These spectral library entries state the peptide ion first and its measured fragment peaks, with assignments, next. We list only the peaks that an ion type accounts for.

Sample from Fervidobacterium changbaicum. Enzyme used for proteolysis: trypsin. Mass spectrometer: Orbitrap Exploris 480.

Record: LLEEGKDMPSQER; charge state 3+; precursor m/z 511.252
175.119|28 "y1+"
186.123|30 "int(GK)"
199.180|96 "a2+"
215.139|13 "int(LE-CO)"
227.176|24 "b2+"
243.134|11 "int(LE)"
301.151|6 "int(GKD)"
308.656|10 "y5++"
495.738|8 "y8++"
519.251|21 "y4+"
524.247|19 "y9++"
579.760|14 "y10-H2O++"
588.767|16 "y10++"
598.292|8 "y5-H2O+"
599.280|7 "y5-NH3+"
616.305|100 "y5+"
644.286|33 "y11-H2O++"
653.289|19 "y11++"
709.833|11 "y12++"
710.329|12 "y12++ iso1"
747.343|50 "y6+"
785.401|8 "b7+"
862.371|59 "y7+"
1047.484|15 "y9+"
Confidence: 99%

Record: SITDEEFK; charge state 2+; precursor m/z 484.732
120.081|17 "Imm-F"
129.102|18 "y1-H2O+"
130.086|5 "y1-NH3+"
147.113|10 "y1+"
173.128|100 "a2+"
201.124|14 "b2+"
294.181|13 "y2+"
346.125|5 "int(TDE)"
405.215|5 "y3-H2O+"
475.170|7 "int(TDEE)"
552.267|6 "y4+"
667.296|7 "y5+"
768.340|38 "y6+"
Confidence: 99%